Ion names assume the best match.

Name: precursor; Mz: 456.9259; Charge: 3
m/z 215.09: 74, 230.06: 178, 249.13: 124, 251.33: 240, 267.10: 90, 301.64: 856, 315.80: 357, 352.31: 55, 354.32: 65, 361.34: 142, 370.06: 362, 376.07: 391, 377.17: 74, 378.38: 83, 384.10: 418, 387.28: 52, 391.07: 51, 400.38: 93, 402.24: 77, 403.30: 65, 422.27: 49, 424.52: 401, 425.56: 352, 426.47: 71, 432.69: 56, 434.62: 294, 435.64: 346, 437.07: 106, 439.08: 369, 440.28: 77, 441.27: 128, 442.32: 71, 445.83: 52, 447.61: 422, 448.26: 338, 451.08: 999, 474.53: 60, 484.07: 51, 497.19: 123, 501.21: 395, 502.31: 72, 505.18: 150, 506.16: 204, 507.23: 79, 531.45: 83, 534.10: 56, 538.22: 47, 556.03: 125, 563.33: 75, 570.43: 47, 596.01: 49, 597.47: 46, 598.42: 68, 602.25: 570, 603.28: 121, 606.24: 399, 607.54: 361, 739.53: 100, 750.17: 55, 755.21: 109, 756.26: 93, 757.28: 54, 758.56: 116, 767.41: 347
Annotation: parent-18(3+) = 451.08, y3(2+) = 301.64, y3 = 602.25, b4(2+) = 384.10, b2 = 501.21, y1 = 376.07, y4(2+) = 370.06, b3(2+) = 315.80, b4 = 767.41, y5(2+) = 434.62, b2(2+) = 251.33, y2 = 505.18, y4-18(2+) = 361.34, b6(2+) = 497.19, y3 iso1 = 603.28, y1 iso1 = 377.17, b2 iso1 = 502.31, b5(2+) = 432.69
Candidate: (tmt)-RDEHPEK(tmt) (0.95)
Elemental formula: C53[13C]8H99N15[15N]2O18 | Precursor mass error: -0.3 ppm | Explained intensity: 50% | Cleavages seen: 5 of 6 | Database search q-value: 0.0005

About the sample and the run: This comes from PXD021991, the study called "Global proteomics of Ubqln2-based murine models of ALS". The study's record names Homo sapiens and Mus musculus. Conditions of this sample: material: hippocampus; tmt channels: Ubqln2 knockout and wild type littermates mixed; method: TMT10-plex SPS-MS3, Orbitrap Fusion; fraction: 6. Digested with trypsin. Dissociation method: CID. Low-resolution MS/MS; allow 0.5 m/z on fragment masses.